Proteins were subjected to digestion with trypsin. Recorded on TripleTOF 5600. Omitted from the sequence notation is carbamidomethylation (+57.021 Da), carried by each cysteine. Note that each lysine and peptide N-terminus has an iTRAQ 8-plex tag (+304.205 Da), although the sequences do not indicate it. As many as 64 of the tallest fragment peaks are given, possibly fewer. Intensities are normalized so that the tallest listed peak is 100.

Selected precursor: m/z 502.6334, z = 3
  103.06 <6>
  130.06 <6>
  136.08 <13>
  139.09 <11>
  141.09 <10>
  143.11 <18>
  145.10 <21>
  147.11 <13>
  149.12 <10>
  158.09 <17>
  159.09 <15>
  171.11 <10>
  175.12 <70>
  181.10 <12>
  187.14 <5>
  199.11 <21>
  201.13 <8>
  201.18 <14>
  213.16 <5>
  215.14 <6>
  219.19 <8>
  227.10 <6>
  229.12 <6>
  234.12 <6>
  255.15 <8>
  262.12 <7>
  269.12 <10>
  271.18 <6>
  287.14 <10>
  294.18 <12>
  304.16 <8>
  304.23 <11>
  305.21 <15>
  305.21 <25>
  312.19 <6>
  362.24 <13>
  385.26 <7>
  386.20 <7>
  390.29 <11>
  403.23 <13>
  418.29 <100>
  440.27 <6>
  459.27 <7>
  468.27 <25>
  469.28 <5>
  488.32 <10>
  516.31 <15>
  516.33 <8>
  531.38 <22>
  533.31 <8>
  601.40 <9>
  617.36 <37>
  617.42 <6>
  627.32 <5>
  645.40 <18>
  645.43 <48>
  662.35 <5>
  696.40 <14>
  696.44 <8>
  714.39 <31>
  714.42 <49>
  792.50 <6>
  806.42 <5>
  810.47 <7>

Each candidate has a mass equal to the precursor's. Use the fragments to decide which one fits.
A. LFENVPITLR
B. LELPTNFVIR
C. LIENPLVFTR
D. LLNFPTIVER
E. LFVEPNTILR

Answer: D
Matched b and y ions by option: 2 for A, 2 for B, 3 for C, 10 for D and 2 for E.

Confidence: confident, 99%
Marked peaks:
m/z 158.09: y1-NH3
m/z 171.11: internal PT-CO
m/z 175.12: y1
m/z 181.10: internal PT-H2O
m/z 199.11: internal PT
m/z 201.13: internal VE-CO
m/z 213.16: internal IV
m/z 215.14: internal TI
m/z 229.12: internal VE
m/z 234.12: internal NF-CO
m/z 262.12: internal NF
m/z 287.14: y2-NH3
m/z 304.16: y2
m/z 305.21: intact tag
m/z 386.20: y3-NH3
m/z 390.29: a1
m/z 403.23: y3
m/z 418.29: b1
m/z 516.31: y4
m/z 531.38: b2
m/z 617.36: y5
m/z 617.42: a3
m/z 645.43: b3
m/z 696.40: y6-H2O
m/z 714.42: y6
m/z 792.50: b4